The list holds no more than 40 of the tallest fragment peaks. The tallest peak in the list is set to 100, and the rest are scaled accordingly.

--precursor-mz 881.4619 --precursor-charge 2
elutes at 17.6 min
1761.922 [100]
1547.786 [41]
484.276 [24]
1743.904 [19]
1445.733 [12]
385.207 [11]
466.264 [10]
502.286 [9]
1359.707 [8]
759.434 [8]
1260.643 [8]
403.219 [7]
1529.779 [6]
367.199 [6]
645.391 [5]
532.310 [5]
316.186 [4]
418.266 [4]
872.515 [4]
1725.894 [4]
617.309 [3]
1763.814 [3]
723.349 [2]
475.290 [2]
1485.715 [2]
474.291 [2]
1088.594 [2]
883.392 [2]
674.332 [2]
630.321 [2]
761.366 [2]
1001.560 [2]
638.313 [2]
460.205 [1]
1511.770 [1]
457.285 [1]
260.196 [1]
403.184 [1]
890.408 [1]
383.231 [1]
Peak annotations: 260.196 y2 | 316.186 b3 | 385.207 b4-H2O | 403.184 int TSVN[Deamidated] | 403.219 b4 | 418.266 y4 | 474.291 a5 | 484.276 b5-H2O | 502.286 b5 | 532.310 y5 | 617.309 b6 | 645.391 y6 | 674.332 b7 | 759.434 y7 | 761.366 b8 | 872.515 y8 | 890.408 b9 | 1001.560 y9 | 1088.594 y10 | 1260.643 y12 | 1359.707 y13 | 1485.715 b15-NH3 | 1529.779 y15-H2O | 1547.786 y15 | 1761.922 p
Rank 1: TITSVN[Deamidated]GSELNLNTGLK, firm, 99%
Molecular formula: C74H128N20O29 | Calculated monoisotopic mass: 1760.9156 Da | Share of listed intensity explained: 79% | Protein: PEP-CTERM sorting domain-containing protein (Amuc_2126, B2UPQ7) | Taxon: Akkermansia muciniphila | Precursor neutral mass: 1760.909 Da

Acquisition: Biological source: Akkermansia muciniphila ATCC BAA-835. Experimental condition: strain: ATCC BAA-835; treatment: monoculture; medium: BHI base medium; material: cell pellet; time: 24 h. Digestion was done with trypsin. Measured on timsTOF Pro.